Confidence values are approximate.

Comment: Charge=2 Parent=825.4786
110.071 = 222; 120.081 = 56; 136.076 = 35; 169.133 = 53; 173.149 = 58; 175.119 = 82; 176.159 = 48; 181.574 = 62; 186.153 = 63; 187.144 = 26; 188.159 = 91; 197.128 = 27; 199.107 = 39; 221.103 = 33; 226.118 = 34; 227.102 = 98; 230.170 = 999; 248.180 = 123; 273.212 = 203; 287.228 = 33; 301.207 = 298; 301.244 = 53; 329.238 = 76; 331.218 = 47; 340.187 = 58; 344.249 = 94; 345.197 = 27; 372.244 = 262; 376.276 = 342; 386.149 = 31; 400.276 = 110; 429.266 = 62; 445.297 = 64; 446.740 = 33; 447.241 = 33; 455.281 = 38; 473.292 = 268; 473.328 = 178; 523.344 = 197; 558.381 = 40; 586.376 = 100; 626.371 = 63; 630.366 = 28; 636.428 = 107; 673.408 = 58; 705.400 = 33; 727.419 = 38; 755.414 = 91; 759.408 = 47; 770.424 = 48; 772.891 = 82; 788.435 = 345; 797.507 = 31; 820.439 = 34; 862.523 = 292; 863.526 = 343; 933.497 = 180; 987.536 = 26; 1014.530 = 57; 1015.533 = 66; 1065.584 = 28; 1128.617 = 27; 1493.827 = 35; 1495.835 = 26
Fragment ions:
| m/z | ion |
|---|---|
| 120.081 | immonium F |
| 199.107 | int(PE-CO) |
| 227.102 | int(PE) |
| 230.170 | tag ion |
| 273.212 | a1 |
| 301.207 | b1 |
| 340.187 | int(PEL) |
| 344.249 | a2 |
| 372.244 | b2 |
| 376.276 | y1 |
| 445.297 | a3 |
| 455.281 | b3-H2O |
| 473.292 | b3 |
| 523.344 | y2 |
| 558.381 | a4 |
| 586.376 | b4 |
| 636.428 | y3 |
| 673.408 | b5 |
| 770.424 | b6-H2O |
| 788.435 | b6 |
| 862.523 | y5 |
| 1014.530 | b8 |
| 1015.533 | b8 13C |
Potential peptides:
  (tmt)-AATLSDPELFK(tmt), 0.99
Mods: a TMT 6/10/11-plex tag on the N-terminus and a TMT 6/10/11-plex tag on K11; Monoisotopic mass: 1648.9442 Da; Error: -0.9 ppm; Share of listed intensity explained: 60%; Cleavages seen: 9 of 10; Source protein: Aspartate aminotransferase, cytoplasmic (Got1, P05201); Protein positions: 308-318; Species: Mus musculus

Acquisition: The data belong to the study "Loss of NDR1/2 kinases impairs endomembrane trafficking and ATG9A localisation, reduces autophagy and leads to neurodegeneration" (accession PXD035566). Species: Mus musculus. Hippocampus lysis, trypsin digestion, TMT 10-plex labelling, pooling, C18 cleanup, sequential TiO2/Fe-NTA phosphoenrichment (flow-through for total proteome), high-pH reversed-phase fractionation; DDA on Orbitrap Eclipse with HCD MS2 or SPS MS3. Sample conditions: strain: C57BL/6J background; material: hippocampus; time: postnatal day 20; extract: total proteome (phospho-enrichment flow-through), high-pH reversed-phase fraction; tmt mix: 5 control and 5 Ndr1/2 double knockout hippocampi; fraction: high-pH fraction 4. The digestion used trypsin. Tandem mass spectra were obtained on Orbitrap Eclipse by means of HCD fragmentation.